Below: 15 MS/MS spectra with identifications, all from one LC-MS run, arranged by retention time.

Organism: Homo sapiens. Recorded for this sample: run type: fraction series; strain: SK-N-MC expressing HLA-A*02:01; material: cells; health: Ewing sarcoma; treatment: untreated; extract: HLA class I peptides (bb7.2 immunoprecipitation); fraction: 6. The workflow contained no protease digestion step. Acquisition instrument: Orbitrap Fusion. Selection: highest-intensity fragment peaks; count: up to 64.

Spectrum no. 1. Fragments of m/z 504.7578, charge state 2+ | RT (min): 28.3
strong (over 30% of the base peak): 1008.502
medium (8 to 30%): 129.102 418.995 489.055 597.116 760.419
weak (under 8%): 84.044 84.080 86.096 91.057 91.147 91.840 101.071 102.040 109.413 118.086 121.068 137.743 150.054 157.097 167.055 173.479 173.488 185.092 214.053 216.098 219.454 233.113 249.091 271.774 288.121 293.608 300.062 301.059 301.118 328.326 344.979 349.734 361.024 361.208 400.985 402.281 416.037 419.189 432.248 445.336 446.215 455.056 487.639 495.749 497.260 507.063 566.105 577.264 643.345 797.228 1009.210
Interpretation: TM(ox)SQIAKDV
Confidence: 90%
Calculated monoisotopic mass: 1007.4957 Da
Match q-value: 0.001
Peak identities:
imm(Q-NH3) 84.044
imm(K-NH3) 84.080
imm(L/I) 86.096
imm(Q) 101.071
y1 118.086
b2-CH4SO 185.092
y2 233.113
b2 249.091
y3 361.208
y4 432.248
b8 2+ 446.215
prec-H2O 2+ 495.749
b5 577.264
y7 760.419
prec 1008.502

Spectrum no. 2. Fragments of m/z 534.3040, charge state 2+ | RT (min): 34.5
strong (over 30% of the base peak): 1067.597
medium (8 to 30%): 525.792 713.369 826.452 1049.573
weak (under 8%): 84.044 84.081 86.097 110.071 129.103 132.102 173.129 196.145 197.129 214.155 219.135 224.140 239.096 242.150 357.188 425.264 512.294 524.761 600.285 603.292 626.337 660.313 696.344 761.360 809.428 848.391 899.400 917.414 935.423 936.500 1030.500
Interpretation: QLLSNSHRL
Confidence: 99%
Calculated monoisotopic mass: 1066.5883 Da
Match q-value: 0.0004
Peak identities:
imm(Q-NH3) 84.044
imm(L/I) 86.097
imm(H) 110.071
y1 132.102
a2 214.155
b2-H2O 224.140
b2 242.150
y6 2+ 357.188
y3 425.264
y4 512.294
prec-NH3 2+ 525.792
y5 626.337
y6-NH3 696.344
y6 713.369
y7-NH3 809.428
y7 826.452
b8 936.500
prec 1067.597

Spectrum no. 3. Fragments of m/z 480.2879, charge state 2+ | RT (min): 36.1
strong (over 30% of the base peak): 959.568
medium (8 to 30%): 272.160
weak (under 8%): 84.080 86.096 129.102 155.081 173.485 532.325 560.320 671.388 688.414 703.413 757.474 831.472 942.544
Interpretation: KQFKGVPGV
Confidence: 90%
Calculated monoisotopic mass: 958.5600 Da
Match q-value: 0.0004
Peak identities:
imm(K-NH3) 84.080
y3 272.160
b4 532.325
b6-NH3 671.388
b6 688.414
y7 703.413
y8 831.472
prec 959.568

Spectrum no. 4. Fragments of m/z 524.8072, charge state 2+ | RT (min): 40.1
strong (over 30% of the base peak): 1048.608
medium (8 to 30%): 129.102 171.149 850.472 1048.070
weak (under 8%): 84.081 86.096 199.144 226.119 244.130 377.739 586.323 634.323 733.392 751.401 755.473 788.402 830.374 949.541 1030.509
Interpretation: VVVDDKKFV
Confidence: 90%
Calculated monoisotopic mass: 1047.5964 Da
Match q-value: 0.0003
Peak identities:
imm(K-NH3) 84.081
a2 171.149
b2 199.144
y6-H2O 733.392
y6 751.401
y7 850.472
y8 949.541
prec 1048.608

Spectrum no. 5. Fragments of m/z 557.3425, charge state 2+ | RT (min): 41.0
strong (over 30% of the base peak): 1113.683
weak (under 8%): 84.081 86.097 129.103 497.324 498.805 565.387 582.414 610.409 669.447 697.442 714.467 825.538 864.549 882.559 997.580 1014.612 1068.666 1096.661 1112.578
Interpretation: RLIGGISKGNV
Confidence: 90%
Calculated monoisotopic mass: 1112.6666 Da
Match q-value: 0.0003
Peak identities:
imm(K-NH3) 84.081
imm(L/I) 86.097
b5 497.324
b10 2+ 498.805
a6 582.414
b6 610.409
a7 669.447
b7 697.442
b8 825.538
b9-H2O 864.549
b9 882.559
prec 1113.683

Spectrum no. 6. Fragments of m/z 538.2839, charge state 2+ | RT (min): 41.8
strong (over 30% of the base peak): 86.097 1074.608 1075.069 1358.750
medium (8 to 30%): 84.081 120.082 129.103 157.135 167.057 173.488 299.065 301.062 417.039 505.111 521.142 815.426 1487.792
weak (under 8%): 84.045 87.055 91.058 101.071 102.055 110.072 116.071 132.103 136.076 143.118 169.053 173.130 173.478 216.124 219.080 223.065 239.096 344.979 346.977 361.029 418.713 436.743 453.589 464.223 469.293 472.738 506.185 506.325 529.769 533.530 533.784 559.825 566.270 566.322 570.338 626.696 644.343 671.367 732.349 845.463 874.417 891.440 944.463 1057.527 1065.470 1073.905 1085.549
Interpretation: ALQRTMNEI
Confidence: 90%
Calculated monoisotopic mass: 1074.5492 Da
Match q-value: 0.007
Peak identities:
imm(E-H2O) 84.045
imm(L/I) 86.097
imm(N) 87.055
imm(Q) 101.071
imm(E) 102.055
y1 132.103
a2 157.135
b8-NH3 2+ 464.223
b4 469.293
b8 2+ 472.738
prec-NH3 2+ 529.769
b5 570.338
b7 815.426
y7-NH3 874.417
y7 891.440
b8 944.463

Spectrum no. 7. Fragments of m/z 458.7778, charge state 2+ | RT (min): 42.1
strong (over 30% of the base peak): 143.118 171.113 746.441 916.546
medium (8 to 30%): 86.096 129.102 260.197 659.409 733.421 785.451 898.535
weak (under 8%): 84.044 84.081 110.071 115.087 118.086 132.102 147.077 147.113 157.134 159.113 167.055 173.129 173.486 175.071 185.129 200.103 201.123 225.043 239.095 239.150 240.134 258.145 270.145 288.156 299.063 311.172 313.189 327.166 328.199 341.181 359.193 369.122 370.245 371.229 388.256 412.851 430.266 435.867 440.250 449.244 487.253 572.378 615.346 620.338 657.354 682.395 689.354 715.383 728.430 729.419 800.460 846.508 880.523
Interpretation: AVSSIAQKI
Confidence: 99%
Calculated monoisotopic mass: 915.5389 Da
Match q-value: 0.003
Peak identities:
imm(Q-NH3) 84.044
imm(K-NH3) 84.081
imm(L/I) 86.096
y1 132.102
a2 143.118
SS-CO internal 147.077
IA-CO internal 157.134
b2 171.113
SI-CO internal 173.129
SS internal 175.071
IA internal 185.129
AQ internal 200.103
SI internal 201.123
b3-H2O 240.134
b3 258.145
y2 260.197
SSI-H2O internal 270.145
SSI internal 288.156
IAQ internal 313.189
b4-H2O 327.166
AQK internal 328.199
SSIA internal 359.193
y3-H2O 370.245
y3-NH3 371.229
y3 388.256
b5-H2O 440.250
y5 572.378
b7 657.354
y6 659.409
y7-H2O 728.430
y7-NH3 729.419
y7 746.441
b8 785.451
prec 916.546

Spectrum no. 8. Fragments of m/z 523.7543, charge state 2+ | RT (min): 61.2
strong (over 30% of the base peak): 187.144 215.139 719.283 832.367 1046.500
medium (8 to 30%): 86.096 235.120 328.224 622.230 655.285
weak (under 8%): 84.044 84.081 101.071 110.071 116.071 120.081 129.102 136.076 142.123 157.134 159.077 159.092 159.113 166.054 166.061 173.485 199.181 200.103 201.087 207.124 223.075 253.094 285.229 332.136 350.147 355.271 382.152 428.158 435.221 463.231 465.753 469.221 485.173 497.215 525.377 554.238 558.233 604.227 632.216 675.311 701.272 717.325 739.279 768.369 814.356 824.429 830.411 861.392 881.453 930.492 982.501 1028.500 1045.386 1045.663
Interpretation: TLIPHDFGM(ox)
Confidence: 99%
Calculated monoisotopic mass: 1045.4903 Da
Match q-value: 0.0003
Peak identities:
imm(L/I) 86.096
imm(H) 110.071
imm(F) 120.081
y2-CH4SO 159.077
y1 166.054
a2 187.144
PH-CO internal 207.124
b2 215.139
y2 223.075
PH internal 235.120
HD internal 253.094
b3 328.224
PHD internal 350.147
IPHD internal 463.231
y4 485.173
PHDF internal 497.215
PHDFG internal 554.238
y5-CH4SO 558.233
y5 622.230
y6-CH4SO 655.285
y6-H2O 701.272
y6 719.283
y7-CH4SO 768.369
y7-H2O 814.356
b7 824.429
y7 832.367
b8 881.453
prec 1046.500

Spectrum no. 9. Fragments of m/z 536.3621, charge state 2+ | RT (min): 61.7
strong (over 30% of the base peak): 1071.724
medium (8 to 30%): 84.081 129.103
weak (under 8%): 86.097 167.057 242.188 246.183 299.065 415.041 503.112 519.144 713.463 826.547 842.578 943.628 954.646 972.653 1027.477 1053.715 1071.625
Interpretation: KTTLVGIIKV
Confidence: 90%
Calculated monoisotopic mass: 1070.7063 Da
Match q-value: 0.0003
Peak identities:
imm(K-NH3) 84.081
imm(L/I) 86.097
y2 246.183
b7 713.463
b8 826.547
y8 842.578
y9 943.628
b9 954.646
prec 1071.724

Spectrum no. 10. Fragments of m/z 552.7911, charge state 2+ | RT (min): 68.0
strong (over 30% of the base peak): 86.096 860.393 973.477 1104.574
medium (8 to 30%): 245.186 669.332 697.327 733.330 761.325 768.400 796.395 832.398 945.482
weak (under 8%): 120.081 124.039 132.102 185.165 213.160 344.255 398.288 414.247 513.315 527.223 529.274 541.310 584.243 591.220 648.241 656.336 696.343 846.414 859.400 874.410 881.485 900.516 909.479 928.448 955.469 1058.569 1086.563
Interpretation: GM(ox)DDRGIVIL
Confidence: 98%
Calculated monoisotopic mass: 1103.5645 Da
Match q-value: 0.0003
Peak identities:
imm(L/I) 86.096
y1 132.102
IV-CO internal 185.165
IV internal 213.160
y2 245.186
y3 344.255
b5-CH4SO 527.223
b6-CH4SO 584.243
b5 591.220
b6 648.241
b7-CH4SO 697.327
a7 733.330
b7 761.325
b8-CH4SO 796.395
a8 832.398
b8 860.393
y8 900.516
b9-CH4SO 909.479
a9 945.482
b9-H2O 955.469
b9 973.477
prec 1104.574

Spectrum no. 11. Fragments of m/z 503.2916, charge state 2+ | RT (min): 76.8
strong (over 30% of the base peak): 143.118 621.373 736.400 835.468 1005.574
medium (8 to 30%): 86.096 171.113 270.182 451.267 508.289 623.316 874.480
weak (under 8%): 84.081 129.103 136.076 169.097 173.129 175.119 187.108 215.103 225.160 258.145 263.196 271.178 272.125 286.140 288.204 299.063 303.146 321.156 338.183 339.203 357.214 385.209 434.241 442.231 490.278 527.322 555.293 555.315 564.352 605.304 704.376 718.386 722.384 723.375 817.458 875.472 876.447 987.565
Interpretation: GIVDGIYRL
Confidence: 99%
Calculated monoisotopic mass: 1004.5655 Da
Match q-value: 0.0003
Peak identities:
imm(L/I) 86.096
imm(Y) 136.076
a2 143.118
b2 171.113
VD-CO internal 187.108
VD internal 215.103
b3 270.182
y2-NH3 271.178
VDG internal 272.125
DGI internal 286.140
y2 288.204
a4 357.214
b4 385.209
y3-NH3 434.241
b5 442.231
y3 451.267
GIYR internal 490.278
a6 527.322
b6 555.315
y4 564.352
y5 621.373
y6 736.400
y7-H2O 817.458
y7 835.468
b8 874.480
prec 1005.574

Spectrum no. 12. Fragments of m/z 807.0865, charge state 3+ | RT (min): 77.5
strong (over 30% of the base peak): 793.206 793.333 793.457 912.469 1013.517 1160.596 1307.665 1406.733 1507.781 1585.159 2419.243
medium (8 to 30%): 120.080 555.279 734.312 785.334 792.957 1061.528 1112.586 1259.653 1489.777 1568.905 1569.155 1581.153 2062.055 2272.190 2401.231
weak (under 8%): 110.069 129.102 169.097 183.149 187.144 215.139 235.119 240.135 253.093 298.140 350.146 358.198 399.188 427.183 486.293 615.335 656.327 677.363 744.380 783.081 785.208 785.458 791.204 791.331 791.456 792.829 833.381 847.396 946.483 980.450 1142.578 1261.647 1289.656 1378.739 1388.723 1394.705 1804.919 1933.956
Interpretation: TLLPHDPTADVFVTPAEEKPIE
Confidence: 99%
Calculated monoisotopic mass: 2418.2319 Da
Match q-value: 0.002
Peak identities:
imm(F) 120.080
PA internal 169.097
a2 187.144
b2 215.139
PH internal 235.119
HD internal 253.093
PAE internal 298.140
PHD internal 350.146
y3 358.198
TPAE internal 399.188
PAEE internal 427.183
y4 486.293
PAEEK internal 555.279
y5 615.335
b6 677.363
y6 744.380
y8 912.469
y9 1013.517
b10 1061.528
y10 1112.586
b11-H2O 1142.578
b11 1160.596
y11 1259.653
b12-H2O 1289.656
b12 1307.665
a13 1378.739
b13-H2O 1388.723
b13 1406.733
b14-H2O 1489.777
b14 1507.781
b17 1804.919
b18 1933.956
b19 2062.055
b21 2272.190
prec 2419.243

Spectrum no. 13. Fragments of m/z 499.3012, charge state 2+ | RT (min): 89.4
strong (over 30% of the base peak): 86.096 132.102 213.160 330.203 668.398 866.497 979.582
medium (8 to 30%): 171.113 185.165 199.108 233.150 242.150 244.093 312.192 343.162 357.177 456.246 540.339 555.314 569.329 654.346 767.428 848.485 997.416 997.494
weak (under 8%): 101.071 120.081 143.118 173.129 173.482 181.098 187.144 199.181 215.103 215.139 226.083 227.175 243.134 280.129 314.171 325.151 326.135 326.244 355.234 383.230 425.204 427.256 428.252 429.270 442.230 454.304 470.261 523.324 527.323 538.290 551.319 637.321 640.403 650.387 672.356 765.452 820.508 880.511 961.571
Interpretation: VLIQDVPTL
Confidence: 99%
Calculated monoisotopic mass: 996.5855 Da
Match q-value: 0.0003
Peak identities:
imm(L/I) 86.096
imm(Q) 101.071
y1 132.102
PT-CO internal 171.113
PT-H2O internal 181.098
a2 185.165
PT internal 199.108
LI-CO internal 199.181
b2 213.160
DV internal 215.103
y2-H2O 215.139
LI internal 227.175
y2 233.150
IQ internal 242.150
QD internal 244.093
y3-H2O 312.192
b3 326.244
y3 330.203
QDV internal 343.162
LIQ internal 355.234
IQD internal 357.177
y4 429.270
b4 454.304
IQDV internal 456.246
LIQD internal 470.261
b5-H2O 551.319
b5 569.329
a6 640.403
b6-H2O 650.387
y6-H2O 654.346
b6 668.398
y6 672.356
b7 765.452
y7-H2O 767.428
b8-H2O 848.485
b8 866.497
y8-H2O 880.511

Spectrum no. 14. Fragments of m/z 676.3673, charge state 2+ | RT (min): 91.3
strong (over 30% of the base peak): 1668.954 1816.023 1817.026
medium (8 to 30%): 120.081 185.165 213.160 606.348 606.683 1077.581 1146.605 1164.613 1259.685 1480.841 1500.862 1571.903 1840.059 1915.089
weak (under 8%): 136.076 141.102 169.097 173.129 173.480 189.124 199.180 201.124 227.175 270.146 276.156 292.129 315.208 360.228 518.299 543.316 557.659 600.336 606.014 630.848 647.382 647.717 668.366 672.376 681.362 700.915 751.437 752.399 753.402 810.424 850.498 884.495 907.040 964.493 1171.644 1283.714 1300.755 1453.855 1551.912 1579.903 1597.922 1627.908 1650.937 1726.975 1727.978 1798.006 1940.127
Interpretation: ILYQYAGPGLSLG
Confidence: 90%
Calculated monoisotopic mass: 1350.7184 Da
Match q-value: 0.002
Peak identities:
imm(Y) 136.076
y2 189.124
a2 199.180
b2 227.175
y3 276.156
b4 518.299
y6 543.316
y7 600.336
b5 681.362
b6 752.399

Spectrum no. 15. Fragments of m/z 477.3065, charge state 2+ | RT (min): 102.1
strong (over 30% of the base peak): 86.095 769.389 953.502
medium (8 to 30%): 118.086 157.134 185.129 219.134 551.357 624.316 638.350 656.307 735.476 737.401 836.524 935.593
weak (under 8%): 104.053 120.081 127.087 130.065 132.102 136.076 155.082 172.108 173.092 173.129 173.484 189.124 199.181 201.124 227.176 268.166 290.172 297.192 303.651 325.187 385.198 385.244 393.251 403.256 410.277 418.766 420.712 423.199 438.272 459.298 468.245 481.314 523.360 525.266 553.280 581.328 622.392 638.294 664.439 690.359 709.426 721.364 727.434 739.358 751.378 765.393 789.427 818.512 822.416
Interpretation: LLGPGLLATV
Confidence: 99%
Calculated monoisotopic mass: 952.5957 Da
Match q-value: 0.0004
Peak identities:
imm(L/I) 86.095
y1 118.086
a2 199.181
y2-H2O 201.124
y2 219.134
b2 227.176
LGP internal 268.166
y3 290.172
LGPG internal 325.187
y4-H2O 385.244
y4 403.256
a5 410.277
b5 438.272
a6 523.360
b6 551.357
b7 664.439
y8-H2O 709.426
y8 727.434
b8 735.476
b9-H2O 818.512
b9 836.524